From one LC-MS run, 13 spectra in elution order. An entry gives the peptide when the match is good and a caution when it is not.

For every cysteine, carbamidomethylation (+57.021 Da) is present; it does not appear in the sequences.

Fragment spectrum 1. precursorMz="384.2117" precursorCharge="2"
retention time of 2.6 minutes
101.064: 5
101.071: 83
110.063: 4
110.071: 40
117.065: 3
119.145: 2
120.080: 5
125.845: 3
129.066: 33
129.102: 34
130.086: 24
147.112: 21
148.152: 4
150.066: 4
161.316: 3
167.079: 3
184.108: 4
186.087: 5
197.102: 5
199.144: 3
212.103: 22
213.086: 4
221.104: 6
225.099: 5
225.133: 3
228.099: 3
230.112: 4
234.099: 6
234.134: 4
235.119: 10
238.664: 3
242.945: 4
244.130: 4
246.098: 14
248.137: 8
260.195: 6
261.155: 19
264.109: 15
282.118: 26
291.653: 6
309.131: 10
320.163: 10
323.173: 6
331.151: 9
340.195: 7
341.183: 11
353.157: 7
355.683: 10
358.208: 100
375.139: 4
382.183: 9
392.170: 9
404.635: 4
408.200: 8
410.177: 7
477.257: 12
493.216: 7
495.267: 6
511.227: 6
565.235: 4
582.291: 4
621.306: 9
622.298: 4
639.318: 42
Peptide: KSHGPGGK
Assignment confidence: speculative, 25%
Not ruled out: KSGHPGGK - speculative, 10%
Annotated peaks (first sequence): y(4) 358.208 | y(7) 639.318 | immonium H 110.071 | y(1)-H2O 129.102 | internal SHG 282.118 | y(1)-NH3 130.086 | internal GPG 212.103 | y(1) 147.112 | y(3) 261.155 | internal SHG-H2O 264.109 | y(4)-NH3 341.183 | y(7)(2+) 320.163 | b(7) 621.306 | y(4)-H2O 340.195 | y(7)-NH3 622.298 | y(3)-NH3 244.130

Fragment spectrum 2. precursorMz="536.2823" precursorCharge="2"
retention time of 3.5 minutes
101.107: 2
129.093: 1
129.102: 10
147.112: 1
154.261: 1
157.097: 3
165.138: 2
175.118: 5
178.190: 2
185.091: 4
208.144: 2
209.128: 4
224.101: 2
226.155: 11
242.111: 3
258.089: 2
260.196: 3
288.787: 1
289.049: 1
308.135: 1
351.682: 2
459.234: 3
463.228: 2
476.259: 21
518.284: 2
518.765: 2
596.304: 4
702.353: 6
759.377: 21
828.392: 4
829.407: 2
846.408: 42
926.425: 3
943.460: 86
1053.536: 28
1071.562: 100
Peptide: KPSGPEPGFR
Assignment confidence: firm, 99%
Not ruled out: none in contention
Annotated peaks: precursor 1071.562 | y(9) 943.460 | y(8) 846.408 | y(7) 759.377 | y(4) 476.259 | b(2) 226.155 | y(6) 702.353 | y(1) 175.118 | b(2)-NH3 209.128 | internal PS 185.091 | b(6) 596.304 | y(8)-H2O 828.392 | y(9)-NH3 926.425 | internal PS-CO 157.097 | internal PSG 242.111 | y(4)-NH3 459.234 | a(1) 101.107 | y(9)-H2O(2+) 463.228 | y(6)(2+) 351.682 | b(2)-H2O 208.144 | internal PSG-H2O 224.101

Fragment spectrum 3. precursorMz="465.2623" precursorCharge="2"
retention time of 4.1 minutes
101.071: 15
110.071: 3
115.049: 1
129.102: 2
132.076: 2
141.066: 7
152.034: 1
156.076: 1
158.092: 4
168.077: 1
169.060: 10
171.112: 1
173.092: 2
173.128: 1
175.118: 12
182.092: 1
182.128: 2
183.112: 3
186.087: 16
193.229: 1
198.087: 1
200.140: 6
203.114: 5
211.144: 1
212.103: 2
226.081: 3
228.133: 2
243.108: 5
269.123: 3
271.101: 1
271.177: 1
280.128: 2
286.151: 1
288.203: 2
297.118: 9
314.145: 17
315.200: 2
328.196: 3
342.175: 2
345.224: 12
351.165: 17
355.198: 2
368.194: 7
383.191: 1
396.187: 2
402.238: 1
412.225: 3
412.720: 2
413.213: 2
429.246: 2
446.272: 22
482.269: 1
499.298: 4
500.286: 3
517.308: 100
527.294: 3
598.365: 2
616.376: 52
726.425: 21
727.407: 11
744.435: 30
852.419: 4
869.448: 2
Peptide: ANQVATGIR
Assignment confidence: firm, 99%
Not ruled out: none in contention
Annotated peaks: y(5) 517.308 | y(6) 616.376 | y(7) 744.435 | y(4) 446.272 | y(7)-H2O 726.425 | b(3) 314.145 | b(2) 186.087 | immonium Q 101.071 | y(1) 175.118 | y(3) 345.224 | y(7)-NH3 727.407 | b(2)-NH3 169.060 | b(3)-NH3 297.118 | internal QV-CO 200.140 | internal NQ 243.108 | y(5)-H2O 499.298 | a(2) 158.092 | y(3)-NH3 328.196 | y(5)-NH3 500.286 | y(4)-NH3 429.246 | b(4)-NH3 396.187 | b(4) 413.213 | y(6)-H2O 598.365 | y(2) 288.203 | internal NQV 342.175 | internal AT 173.092 | internal QV 228.133 | a(3) 286.151 | internal VA 171.112 | b(2)-H2O 168.077 | y(2)-NH3 271.177

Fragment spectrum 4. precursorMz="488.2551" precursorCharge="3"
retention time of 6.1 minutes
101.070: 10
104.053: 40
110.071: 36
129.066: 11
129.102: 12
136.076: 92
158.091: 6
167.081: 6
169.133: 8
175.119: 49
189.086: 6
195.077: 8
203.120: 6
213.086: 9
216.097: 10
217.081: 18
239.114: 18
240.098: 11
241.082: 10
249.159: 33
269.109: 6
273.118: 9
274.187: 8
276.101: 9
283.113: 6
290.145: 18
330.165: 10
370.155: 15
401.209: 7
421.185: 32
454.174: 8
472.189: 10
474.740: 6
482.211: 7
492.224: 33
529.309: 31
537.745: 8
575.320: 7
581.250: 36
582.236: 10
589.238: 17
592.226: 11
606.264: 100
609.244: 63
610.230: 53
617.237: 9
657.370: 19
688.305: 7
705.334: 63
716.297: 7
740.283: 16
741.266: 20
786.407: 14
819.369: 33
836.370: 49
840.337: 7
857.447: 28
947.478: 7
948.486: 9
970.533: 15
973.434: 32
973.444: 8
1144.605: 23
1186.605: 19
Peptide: YLSELAEQPERK
Assignment confidence: good, 90%
Not ruled out: none in contention
Annotated peaks: immonium Y 136.076 | a(2) 249.159 | y(4) 529.309 | y(7) 857.447 | y(10) 1186.605 | y(5) 657.370 | y(8) 970.533 | y(6) 786.407 | y(1)-H2O 129.102 | immonium Q 101.070

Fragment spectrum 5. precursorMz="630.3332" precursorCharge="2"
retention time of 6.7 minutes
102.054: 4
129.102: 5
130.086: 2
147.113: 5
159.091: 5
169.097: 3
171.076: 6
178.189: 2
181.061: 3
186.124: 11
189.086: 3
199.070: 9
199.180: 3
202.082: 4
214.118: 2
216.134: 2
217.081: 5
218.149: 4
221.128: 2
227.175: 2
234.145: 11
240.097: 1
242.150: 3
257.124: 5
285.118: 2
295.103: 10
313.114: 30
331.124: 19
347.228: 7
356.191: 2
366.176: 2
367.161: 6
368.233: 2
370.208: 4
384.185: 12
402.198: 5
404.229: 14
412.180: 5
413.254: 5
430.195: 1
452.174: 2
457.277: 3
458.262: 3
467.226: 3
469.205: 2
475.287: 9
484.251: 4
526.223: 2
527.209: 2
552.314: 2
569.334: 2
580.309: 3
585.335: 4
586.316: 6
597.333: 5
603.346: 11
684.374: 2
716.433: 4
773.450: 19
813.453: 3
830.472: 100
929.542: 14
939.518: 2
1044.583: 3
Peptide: ESNVGGIQQLSK
Assignment confidence: firm, 99%
Not ruled out: none in contention
Annotated peaks: y(8) 830.472 | b(3)-H2O 313.114 | b(3) 331.124 | y(7) 773.450 | y(9) 929.542 | y(2) 234.145 | y(5) 603.346 | internal NV-CO 186.124 | b(2)-H2O 199.070 | y(4) 475.287 | y(3) 347.228 | y(5)-NH3 586.316 | y(1) 147.113 | internal QQ 257.124 | y(1)-H2O 129.102 | b(4)-H2O 412.180 | a(4) 402.198 | b(2) 217.081 | y(6) 716.433 | internal SN 202.082 | internal IQQ 370.208 | a(1) 102.054 | y(5)-H2O 585.335 | y(8)-NH3 813.453 | y(4)-NH3 458.262 | y(4)-H2O 457.277 | internal IQ 242.150 | a(2) 189.086 | internal NV 214.118 | b(6)-H2O 526.223 | internal GGIQ 356.191 | y(1)-NH3 130.086 | b(5)-H2O 469.205 | y(2)-H2O 216.134 | b(6)-NH3 527.209 | b(4) 430.195

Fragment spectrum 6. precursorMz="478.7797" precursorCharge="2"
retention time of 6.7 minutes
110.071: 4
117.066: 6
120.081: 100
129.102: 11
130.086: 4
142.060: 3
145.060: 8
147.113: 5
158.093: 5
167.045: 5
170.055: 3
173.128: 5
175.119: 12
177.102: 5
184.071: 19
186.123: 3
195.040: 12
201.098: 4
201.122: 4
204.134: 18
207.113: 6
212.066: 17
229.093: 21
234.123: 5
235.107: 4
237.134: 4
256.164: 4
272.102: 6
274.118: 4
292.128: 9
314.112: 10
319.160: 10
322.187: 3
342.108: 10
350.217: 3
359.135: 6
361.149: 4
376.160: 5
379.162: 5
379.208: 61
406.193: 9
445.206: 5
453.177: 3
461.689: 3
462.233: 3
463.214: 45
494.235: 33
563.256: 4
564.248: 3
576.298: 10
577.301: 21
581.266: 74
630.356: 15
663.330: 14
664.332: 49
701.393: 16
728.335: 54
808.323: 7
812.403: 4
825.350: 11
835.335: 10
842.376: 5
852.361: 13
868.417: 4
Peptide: AALAGAEVVR
Assignment confidence: tentative, 40%
Not ruled out: none in contention
Annotated peaks: y(7) 701.393 | y(6) 630.356 | y(1) 175.119 | y(1)-NH3 158.093 | b(3) 256.164

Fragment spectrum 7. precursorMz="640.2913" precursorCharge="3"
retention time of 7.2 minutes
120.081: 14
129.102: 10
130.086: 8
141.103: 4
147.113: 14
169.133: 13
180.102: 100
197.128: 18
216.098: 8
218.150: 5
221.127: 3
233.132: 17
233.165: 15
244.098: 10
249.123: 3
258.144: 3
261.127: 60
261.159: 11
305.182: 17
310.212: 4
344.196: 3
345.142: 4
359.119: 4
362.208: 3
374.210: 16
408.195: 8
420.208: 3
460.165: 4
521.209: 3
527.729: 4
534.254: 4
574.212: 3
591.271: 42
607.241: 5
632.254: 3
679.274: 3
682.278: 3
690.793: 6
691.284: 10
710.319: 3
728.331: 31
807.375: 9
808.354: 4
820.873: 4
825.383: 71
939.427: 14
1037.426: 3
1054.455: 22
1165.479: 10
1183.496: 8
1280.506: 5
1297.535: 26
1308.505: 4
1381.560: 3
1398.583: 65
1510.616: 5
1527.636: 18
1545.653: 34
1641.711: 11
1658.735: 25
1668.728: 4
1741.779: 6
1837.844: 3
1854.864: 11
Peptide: IM[+15.9949]LFTNEDNPHGNDSAK
Assignment confidence: firm, 99%
Not ruled out: none in contention
Annotated peaks: y(8) 825.383 | y(13) 1398.583 | b(2) 261.127 | y(6) 591.271 | y(14) 1545.653 | y(7) 728.331 | y(12) 1297.535 | y(15) 1658.735 | y(10) 1054.455 | b(2)-CH4SO 197.128 | y(14)-H2O 1527.636 | a(2) 233.132 | y(3) 305.182 | b(3) 374.210 | internal LF-CO 233.165 | y(1) 147.113 | y(9) 939.427 | immonium F 120.081 | y(15)-NH3 1641.711 | internal LF 261.159 | y(1)-H2O 129.102 | y(13)-NH3(2+) 691.284 | y(11)-H2O 1165.479 | y(8)-H2O 807.375 | y(11) 1183.496 | y(1)-NH3 130.086 | internal M[+15.9949]LF 408.195 | internal TN 216.098 | y(16)-CH4SO 1741.779 | y(13)-H2O(2+) 690.793 | y(2) 218.150 | y(12)-NH3 1280.506 | y(5) 534.254 | y(10)(2+) 527.729 | b(3)-CH4SO 310.212 | internal TNED 460.165 | y(15)-H2O(2+) 820.873 | y(8)-NH3 808.354 | internal TNE 345.142 | internal NED 359.119 | internal PHGND 521.209 | internal FT-CO 221.127 | internal FT 249.123 | y(13)-NH3 1381.560 | internal LFT-H2O 344.196 | y(4) 420.208 | y(10)-NH3 1037.426 | y(7)-H2O 710.319 | internal LFT 362.208

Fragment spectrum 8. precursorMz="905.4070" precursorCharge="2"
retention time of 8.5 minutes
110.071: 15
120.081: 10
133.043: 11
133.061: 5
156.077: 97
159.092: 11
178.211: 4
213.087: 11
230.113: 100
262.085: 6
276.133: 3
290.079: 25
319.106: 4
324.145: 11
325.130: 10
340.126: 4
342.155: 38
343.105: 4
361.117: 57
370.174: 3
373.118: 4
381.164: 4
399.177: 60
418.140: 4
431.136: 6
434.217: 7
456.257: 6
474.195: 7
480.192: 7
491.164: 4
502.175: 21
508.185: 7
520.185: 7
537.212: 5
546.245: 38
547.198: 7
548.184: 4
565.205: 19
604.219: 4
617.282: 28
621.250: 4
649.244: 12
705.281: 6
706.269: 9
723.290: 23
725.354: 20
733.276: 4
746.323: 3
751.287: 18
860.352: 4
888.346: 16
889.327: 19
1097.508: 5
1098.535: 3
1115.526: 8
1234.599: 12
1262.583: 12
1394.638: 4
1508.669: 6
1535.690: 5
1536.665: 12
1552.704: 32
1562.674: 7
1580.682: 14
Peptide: not identified

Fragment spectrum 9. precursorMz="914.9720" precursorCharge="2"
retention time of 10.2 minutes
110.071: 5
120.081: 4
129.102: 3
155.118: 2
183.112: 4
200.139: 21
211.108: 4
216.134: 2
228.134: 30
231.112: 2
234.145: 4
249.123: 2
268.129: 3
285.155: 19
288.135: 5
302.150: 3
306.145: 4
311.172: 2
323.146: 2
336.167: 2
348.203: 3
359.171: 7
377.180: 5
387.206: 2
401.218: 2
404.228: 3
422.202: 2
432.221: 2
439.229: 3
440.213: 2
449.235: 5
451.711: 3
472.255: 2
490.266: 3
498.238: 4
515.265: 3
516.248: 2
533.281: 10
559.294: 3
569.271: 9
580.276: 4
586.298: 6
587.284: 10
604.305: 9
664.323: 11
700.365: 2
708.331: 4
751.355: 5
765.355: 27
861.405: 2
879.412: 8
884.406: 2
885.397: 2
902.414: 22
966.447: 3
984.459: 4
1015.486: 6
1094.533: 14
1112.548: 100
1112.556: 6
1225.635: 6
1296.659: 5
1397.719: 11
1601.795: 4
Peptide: NLGFTAIPLHGQMSQSK
Assignment confidence: firm, 99%
Not ruled out: none in contention
Annotated peaks: y(10) 1112.548 | b(2) 228.134 | y(7) 765.355 | y(8) 902.414 | a(2) 200.139 | b(3) 285.155 | y(10)-H2O 1094.533 | y(13) 1397.719 | internal PLHGQM 664.323 | b(6)-NH3 587.284 | internal PLHGQ 533.281 | b(6) 604.305 | b(6)-H2O 586.298 | y(11) 1225.635 | y(9) 1015.486 | y(4) 449.235 | immonium H 110.071 | internal GFT-H2O 288.135 | y(12) 1296.659 | internal GFTA 377.180 | b(2)-NH3 211.108 | internal GFT 306.145 | y(15) 1601.795 | y(5) 580.276 | immonium F 120.081 | y(2) 234.145 | y(6) 708.331 | a(4) 404.228 | internal PLH 348.203 | b(3)-NH3 268.129 | y(8)(2+) 451.711 | b(5)-H2O 515.265 | y(1)-H2O 129.102 | b(5)-NH3 516.248 | internal FT 249.123 | b(4) 432.221 | y(8)-H2O 884.406 | b(7)-NH3 700.365 | y(8)-NH3 885.397 | y(2)-H2O 216.134 | internal HGQ 323.146 | internal FT-H2O 231.112

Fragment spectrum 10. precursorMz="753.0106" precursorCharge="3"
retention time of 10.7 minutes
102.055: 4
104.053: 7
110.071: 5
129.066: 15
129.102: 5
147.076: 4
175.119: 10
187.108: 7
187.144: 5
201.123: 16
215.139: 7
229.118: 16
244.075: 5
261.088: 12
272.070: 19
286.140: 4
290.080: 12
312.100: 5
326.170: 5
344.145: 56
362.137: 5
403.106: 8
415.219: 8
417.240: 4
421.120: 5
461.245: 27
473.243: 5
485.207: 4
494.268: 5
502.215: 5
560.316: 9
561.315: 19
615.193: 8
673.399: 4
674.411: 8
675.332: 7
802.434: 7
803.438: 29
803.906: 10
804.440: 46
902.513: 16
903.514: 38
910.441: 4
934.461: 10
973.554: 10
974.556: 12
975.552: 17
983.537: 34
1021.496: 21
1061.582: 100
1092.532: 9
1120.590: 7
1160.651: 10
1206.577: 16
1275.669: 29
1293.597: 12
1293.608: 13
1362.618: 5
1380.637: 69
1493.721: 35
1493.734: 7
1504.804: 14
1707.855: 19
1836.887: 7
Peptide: ECMETLLSSNASMKEELER
Assignment confidence: firm, 99%
Not ruled out: none in contention
Annotated peaks: y(12) 1380.637 | y(13) 1493.721 | y(8) 1021.496 | b(2)-H2O 272.070 | y(15) 1707.855 | y(10) 1206.577 | y(11) 1293.608 | b(2) 290.080 | y(1) 175.119 | y(7) 934.461 | y(14)(2+) 803.906 | y(9) 1092.532 | b(3)-H2O 403.106 | y(16) 1836.887 | y(5) 675.332 | immonium M 104.053 | b(3) 421.120 | y(12)-H2O 1362.618 | internal MET 362.137 | y(3) 417.240 | a(1) 102.055 | y(16)-NH3(2+) 910.441

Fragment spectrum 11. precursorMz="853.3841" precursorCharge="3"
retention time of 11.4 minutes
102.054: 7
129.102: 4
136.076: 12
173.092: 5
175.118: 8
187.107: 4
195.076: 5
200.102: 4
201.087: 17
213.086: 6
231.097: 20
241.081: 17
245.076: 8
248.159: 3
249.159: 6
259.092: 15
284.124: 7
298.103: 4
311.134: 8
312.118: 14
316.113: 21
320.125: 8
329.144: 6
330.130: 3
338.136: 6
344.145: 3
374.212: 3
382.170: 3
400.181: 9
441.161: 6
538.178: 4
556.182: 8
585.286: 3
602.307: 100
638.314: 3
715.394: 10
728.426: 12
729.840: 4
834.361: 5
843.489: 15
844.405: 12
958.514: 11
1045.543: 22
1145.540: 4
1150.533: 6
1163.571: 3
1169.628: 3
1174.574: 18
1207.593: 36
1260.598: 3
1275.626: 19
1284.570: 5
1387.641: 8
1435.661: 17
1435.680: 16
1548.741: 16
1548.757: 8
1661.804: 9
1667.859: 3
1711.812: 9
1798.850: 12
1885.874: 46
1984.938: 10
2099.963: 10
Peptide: EEAEDVSSYLCTESDKIPMAQR
Assignment confidence: firm, 99%
Not ruled out: none in contention
Annotated peaks: y(5) 602.307 | y(16) 1885.874 | y(9) 1045.543 | internal AED 316.113 | a(2) 231.097 | y(11) 1275.626 | y(10) 1174.574 | internal EA 201.087 | y(12) 1435.661 | b(2)-H2O 241.081 | y(7) 843.489 | b(2) 259.092 | b(3)-H2O 312.118 | immonium Y 136.076 | y(15) 1798.850 | y(8) 958.514 | y(6) 715.394 | y(17) 1984.938 | y(18) 2099.963 | y(14) 1711.812 | b(5)-H2O 556.182 | internal SSY-H2O 320.125 | y(1) 175.118 | y(13) 1548.757 | internal ED 245.076 | a(1) 102.054 | internal SSY 338.136 | y(20)(2+) 1150.533 | b(4)-H2O 441.161 | internal EA-CO 173.092 | internal AED-H2O 298.103 | internal VS 187.107 | internal AQ 200.102 | y(3) 374.212 | y(5)-NH3 585.286 | internal EDV 344.145 | b(3) 330.130 | y(11)(2+) 638.314

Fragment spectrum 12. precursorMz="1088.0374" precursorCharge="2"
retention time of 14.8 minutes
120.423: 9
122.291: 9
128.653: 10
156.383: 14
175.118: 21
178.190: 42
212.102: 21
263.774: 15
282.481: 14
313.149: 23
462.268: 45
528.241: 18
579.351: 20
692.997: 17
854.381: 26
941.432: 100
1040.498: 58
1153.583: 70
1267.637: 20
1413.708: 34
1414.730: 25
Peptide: unknown

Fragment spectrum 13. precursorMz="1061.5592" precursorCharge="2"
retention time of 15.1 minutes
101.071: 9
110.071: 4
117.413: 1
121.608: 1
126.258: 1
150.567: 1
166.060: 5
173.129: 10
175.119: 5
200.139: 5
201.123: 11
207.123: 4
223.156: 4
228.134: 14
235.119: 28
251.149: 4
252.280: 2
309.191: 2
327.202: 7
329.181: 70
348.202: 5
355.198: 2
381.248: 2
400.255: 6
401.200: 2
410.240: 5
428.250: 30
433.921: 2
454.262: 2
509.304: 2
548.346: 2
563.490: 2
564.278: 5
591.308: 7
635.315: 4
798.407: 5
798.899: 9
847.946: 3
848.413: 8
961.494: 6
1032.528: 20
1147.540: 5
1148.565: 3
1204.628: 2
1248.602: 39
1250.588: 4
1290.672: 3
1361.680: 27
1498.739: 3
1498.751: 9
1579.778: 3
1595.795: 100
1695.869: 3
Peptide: TVQVVPHITDAIQEWVMR
Assignment confidence: firm, 99%
Not ruled out: none in contention
Annotated peaks: y(13) 1595.795 | b(3) 329.181 | y(10) 1248.602 | b(4) 428.250 | internal PH 235.119 | y(11) 1361.680 | y(8) 1032.528 | internal VQ 228.134 | b(2) 201.123 | a(2) 173.129 | immonium Q 101.071 | y(12) 1498.751 | y(6) 848.413 | y(4) 591.308 | internal VQV 327.202 | a(4) 400.255 | y(7) 961.494 | internal PHI 348.202 | y(1) 175.119 | y(13)(2+) 798.407 | internal PHITD 564.278 | b(4)-H2O 410.240 | internal VQ-CO 200.139 | internal HI-CO 223.156 | internal HI 251.149 | internal PH-CO 207.123 | immonium H 110.071 | internal PHITDA 635.315 | y(14)(2+) 847.946 | b(5)-H2O 509.304 | internal ITDA 401.200

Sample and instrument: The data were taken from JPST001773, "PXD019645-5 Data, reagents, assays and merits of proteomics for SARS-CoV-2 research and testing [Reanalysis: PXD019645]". The digest was prepared with trypsin. The mass spectrometer used for acquisition was Orbitrap Fusion Lumos.